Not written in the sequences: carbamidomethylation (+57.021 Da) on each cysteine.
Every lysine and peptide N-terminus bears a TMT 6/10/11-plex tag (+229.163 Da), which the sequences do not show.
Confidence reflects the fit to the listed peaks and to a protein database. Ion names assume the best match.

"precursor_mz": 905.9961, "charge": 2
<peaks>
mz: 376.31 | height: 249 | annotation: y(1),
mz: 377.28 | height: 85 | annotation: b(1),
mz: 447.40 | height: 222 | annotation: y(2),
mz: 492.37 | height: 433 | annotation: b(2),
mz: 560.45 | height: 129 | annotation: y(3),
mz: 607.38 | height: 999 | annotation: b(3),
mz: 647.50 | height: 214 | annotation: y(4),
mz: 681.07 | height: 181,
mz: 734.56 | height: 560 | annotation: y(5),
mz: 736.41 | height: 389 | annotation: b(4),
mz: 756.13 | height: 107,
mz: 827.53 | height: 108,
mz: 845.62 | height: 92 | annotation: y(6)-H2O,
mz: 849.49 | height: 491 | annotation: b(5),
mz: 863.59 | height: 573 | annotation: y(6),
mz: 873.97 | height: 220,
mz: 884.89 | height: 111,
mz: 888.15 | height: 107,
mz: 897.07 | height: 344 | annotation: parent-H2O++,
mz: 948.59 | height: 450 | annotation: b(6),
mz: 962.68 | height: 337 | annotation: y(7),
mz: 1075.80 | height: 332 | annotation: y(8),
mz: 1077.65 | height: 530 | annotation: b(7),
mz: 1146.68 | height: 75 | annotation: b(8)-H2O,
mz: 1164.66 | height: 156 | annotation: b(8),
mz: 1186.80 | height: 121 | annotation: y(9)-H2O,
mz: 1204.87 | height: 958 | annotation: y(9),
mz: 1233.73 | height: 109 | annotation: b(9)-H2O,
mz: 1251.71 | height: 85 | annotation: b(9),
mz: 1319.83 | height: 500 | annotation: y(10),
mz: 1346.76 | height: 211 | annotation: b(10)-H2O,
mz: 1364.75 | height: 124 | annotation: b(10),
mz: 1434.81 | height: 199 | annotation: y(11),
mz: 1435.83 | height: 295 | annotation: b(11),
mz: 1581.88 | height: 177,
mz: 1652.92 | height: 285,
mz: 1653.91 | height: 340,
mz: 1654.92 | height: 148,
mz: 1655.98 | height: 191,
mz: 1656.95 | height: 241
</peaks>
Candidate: FDDELVESSLAK, firm, 99%
PTMs: only the fixed ones
Elemental formula: C75[13C]8H133N15[15N]2O27
Precursor error: +0.6 ppm
Share of listed intensity explained: 81%
Cleavages seen: 11 of 11
Protein match: Microspherule protein 1 (MCRS1, Q96EZ8)
Residues: 57-68
Species: Homo sapiens
Residues whose order the peaks leave open: none

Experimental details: The sample derives from Homo sapiens. Sample details: run type: fraction series; strain: Jurkat; material: cells; health: T-cell acute lymphoblastic leukemia cell line; time: 4 hours; tmt channels: vehicle (DMSO) x3, ALV1 1 µM, ALV2 1 µM; fraction: 17. The digestion used trypsin. Instrument: Orbitrap Fusion Lumos, CID. Low-resolution MS/MS; allow 0.5 m/z on fragment masses.